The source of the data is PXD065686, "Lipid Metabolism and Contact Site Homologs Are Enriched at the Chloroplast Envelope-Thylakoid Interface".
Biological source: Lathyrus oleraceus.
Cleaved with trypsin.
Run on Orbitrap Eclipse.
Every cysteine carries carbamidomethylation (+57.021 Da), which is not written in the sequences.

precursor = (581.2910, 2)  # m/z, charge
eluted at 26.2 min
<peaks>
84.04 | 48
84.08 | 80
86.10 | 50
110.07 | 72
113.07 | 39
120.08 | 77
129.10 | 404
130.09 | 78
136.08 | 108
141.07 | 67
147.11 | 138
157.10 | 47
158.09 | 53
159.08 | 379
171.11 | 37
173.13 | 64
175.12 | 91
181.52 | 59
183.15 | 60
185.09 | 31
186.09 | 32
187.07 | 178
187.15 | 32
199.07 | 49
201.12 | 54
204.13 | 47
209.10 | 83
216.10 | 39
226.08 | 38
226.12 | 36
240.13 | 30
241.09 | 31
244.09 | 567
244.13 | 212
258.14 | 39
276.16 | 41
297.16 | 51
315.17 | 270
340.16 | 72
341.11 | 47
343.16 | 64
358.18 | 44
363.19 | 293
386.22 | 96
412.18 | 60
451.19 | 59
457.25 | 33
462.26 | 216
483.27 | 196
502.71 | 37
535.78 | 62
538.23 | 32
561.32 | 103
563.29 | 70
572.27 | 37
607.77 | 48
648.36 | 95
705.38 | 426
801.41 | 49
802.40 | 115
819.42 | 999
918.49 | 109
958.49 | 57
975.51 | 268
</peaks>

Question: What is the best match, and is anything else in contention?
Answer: N(+0.98)AGVNGSVVSEK
ID confidence: confident, 98%

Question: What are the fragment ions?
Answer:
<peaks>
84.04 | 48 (imm E-H2O)
84.08 | 80 (imm K-NH3)
86.10 | 50 (unassigned)
110.07 | 72 (unassigned)
113.07 | 39 (unassigned)
120.08 | 77 (unassigned)
129.10 | 404 (y1-H2O)
130.09 | 78 (y1-NH3)
136.08 | 108 (unassigned)
141.07 | 67 (unassigned)
147.11 | 138 (y1)
157.10 | 47 (int. GV)
158.09 | 53 (unassigned)
159.08 | 379 (a2)
171.11 | 37 (unassigned)
173.13 | 64 (unassigned)
175.12 | 91 (unassigned)
181.52 | 59 (unassigned)
183.15 | 60 (unassigned)
185.09 | 31 (unassigned)
186.09 | 32 (unassigned)
187.07 | 178 (b2)
187.15 | 32 (unassigned)
199.07 | 49 (unassigned)
201.12 | 54 (unassigned)
204.13 | 47 (unassigned)
209.10 | 83 (unassigned)
216.10 | 39 (a3)
226.08 | 38 (b3-H2O)
226.12 | 36 (int. GSV-H2O)
240.13 | 30 (unassigned)
241.09 | 31 (unassigned)
244.09 | 567 (b3)
244.13 | 212 (int. GSV)
258.14 | 39 (y2-H2O)
276.16 | 41 (y2)
297.16 | 51 (unassigned)
315.17 | 270 (a4)
340.16 | 72 (unassigned)
341.11 | 47 (unassigned)
343.16 | 64 (b4)
358.18 | 44 (int. VNGS)
363.19 | 293 (y3)
386.22 | 96 (unassigned)
412.18 | 60 (unassigned)
451.19 | 59 (unassigned)
457.25 | 33 (unassigned)
462.26 | 216 (y4)
483.27 | 196 (unassigned)
502.71 | 37 (unassigned)
535.78 | 62 (unassigned)
538.23 | 32 (unassigned)
561.32 | 103 (y5)
563.29 | 70 (unassigned)
572.27 | 37 (unassigned)
607.77 | 48 (unassigned)
648.36 | 95 (y6)
705.38 | 426 (y7)
801.41 | 49 (y8-H2O)
802.40 | 115 (y8-NH3)
819.42 | 999 (y8)
918.49 | 109 (y9)
958.49 | 57 (y10-NH3)
975.51 | 268 (y10)
</peaks>

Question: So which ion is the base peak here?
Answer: m/z 819.42, ion y8, the last 8 residues (NGSVVSEK), charge 1+.

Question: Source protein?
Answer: RuBisCO large subunit-binding protein subunit beta, chloroplastic (P08927, Pisum sativum), residues 507 to 518; number of other genes with the same peptide: 1.